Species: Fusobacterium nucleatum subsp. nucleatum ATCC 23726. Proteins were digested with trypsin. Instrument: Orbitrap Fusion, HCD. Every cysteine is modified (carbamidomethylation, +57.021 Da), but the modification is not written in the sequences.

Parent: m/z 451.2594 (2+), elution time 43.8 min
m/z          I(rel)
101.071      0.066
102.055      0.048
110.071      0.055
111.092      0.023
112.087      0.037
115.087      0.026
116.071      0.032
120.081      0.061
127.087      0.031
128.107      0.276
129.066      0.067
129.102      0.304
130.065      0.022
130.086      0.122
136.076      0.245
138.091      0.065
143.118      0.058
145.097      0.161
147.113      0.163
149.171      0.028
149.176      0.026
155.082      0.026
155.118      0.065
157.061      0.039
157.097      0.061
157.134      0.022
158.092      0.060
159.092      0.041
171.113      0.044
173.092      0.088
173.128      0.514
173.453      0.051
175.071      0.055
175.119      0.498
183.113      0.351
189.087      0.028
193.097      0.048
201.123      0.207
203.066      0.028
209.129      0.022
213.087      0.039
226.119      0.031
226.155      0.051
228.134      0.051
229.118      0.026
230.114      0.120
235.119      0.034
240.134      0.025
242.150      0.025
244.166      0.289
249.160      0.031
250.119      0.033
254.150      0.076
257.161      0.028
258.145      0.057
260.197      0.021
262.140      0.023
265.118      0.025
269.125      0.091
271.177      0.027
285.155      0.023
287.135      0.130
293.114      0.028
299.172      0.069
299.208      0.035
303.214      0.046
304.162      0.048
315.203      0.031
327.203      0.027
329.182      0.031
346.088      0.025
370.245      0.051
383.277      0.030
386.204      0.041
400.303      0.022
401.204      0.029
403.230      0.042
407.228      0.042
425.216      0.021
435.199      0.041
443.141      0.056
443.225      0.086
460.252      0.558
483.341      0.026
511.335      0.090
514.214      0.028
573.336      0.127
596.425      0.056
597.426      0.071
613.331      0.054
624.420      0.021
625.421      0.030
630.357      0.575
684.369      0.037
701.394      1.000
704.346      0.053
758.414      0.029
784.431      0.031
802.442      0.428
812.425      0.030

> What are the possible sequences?
VTAGIGVER
Match probability: 0.99

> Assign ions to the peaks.
y1: 175.119
y2: 304.162
y3: 403.230
y4: 460.252
y5: 573.336
y6: 630.357
y7: 701.394
y8: 802.442
b2: 201.123
b4: 329.182
y1-17: 158.092
y2-17: 287.135
y3-17: 386.204
y4-17: 443.225
y6-17: 613.331
y7-17: 684.369
y8-18: 784.431
b2-18: 183.113
b3-18: 254.150
a2: 173.128
a3: 244.166
int. AG-28: 101.071
int. AG: 129.066
int. GV-28: 129.102
int. GI-28: 143.118
int. TA-28: 145.097
int. TA-18: 155.082
int. GV: 157.097
int. GI: 171.113
int. TA: 173.092
int. GIG: 228.134
int. VE: 229.118
int. TAG: 230.114
int. AGI: 242.150
int. AGIG: 299.172
int. GIGV: 327.203
imm(E): 102.055
imm(R-17): 112.087